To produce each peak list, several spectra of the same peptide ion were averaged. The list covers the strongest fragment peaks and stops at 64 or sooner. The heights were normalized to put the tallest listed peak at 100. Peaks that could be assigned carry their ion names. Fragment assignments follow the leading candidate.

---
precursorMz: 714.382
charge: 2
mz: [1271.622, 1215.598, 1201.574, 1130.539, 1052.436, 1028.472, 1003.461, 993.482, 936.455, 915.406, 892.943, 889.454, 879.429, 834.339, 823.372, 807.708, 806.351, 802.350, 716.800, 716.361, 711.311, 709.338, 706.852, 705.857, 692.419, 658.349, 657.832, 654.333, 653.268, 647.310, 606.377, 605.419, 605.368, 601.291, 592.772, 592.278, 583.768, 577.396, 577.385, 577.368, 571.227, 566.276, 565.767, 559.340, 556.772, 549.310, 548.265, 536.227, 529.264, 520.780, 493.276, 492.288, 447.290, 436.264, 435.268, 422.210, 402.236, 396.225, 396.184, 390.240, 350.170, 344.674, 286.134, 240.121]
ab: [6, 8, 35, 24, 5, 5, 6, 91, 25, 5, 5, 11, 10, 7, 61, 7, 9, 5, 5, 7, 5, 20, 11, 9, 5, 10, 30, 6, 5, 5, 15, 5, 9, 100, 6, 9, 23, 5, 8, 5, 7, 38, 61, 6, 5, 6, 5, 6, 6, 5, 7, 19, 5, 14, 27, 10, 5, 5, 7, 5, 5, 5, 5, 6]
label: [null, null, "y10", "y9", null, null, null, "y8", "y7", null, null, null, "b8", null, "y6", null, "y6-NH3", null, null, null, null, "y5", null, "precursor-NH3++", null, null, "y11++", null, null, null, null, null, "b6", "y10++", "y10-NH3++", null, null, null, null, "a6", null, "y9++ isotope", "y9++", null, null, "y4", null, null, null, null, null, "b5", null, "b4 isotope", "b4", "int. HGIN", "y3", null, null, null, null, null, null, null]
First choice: IIAHGINC(cam)FINR
Probability: 99%
Not ruled out: -
Chemical formula: C63H102N20O16S; Theoretical neutral mass: 1426.7503 Da; Bonds covered: 9 of 11

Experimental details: Species: Zea mays. MS2 fragmentation method: CID.